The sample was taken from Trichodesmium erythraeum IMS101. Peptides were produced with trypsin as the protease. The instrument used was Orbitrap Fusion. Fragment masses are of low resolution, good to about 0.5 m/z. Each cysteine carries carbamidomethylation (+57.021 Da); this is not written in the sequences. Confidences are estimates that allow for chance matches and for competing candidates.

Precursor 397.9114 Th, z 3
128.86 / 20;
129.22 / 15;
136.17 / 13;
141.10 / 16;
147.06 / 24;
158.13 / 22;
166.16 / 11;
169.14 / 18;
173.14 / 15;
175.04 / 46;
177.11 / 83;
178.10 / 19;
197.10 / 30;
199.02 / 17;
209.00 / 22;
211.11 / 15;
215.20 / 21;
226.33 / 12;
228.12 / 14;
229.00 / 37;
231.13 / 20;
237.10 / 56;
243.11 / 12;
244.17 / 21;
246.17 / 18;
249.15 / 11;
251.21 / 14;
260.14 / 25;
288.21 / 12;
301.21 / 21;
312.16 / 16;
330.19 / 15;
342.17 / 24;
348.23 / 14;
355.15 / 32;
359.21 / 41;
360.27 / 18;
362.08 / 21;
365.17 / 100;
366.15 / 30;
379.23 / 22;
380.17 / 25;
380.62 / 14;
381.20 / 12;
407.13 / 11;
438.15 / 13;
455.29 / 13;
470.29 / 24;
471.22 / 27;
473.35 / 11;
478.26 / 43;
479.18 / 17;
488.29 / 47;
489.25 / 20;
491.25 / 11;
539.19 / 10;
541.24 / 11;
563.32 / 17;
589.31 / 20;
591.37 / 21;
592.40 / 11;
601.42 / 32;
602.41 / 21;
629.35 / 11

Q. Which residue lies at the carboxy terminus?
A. Arginine, written R.

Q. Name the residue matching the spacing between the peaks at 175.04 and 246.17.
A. gap=71.13; residue=alanine (A); residue mass=71.04

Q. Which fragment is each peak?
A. 175.04 = y1; 246.17 = y2; 359.21 = y3; 488.29 = y4; 601.42 = y5; 301.21 = y5++; 237.10 = b2; 365.17 = b3; 591.37 = b5; 228.12 = y2-H2O; 342.17 = y3-NH3; 470.29 = y4-H2O; 471.22 = y4-NH3; 478.26 = b4 or y8++; 366.15 = b3 isotope; 489.25 = y4 isotope; 592.40 = b5 isotope

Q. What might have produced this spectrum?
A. VHQLLLEIAR 0.99

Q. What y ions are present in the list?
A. y1, y2, y3, y4 and y5.

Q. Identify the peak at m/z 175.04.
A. At m/z 175.04: y1, corresponding to the last residue (R), charge 1+.

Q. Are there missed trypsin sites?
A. It has none.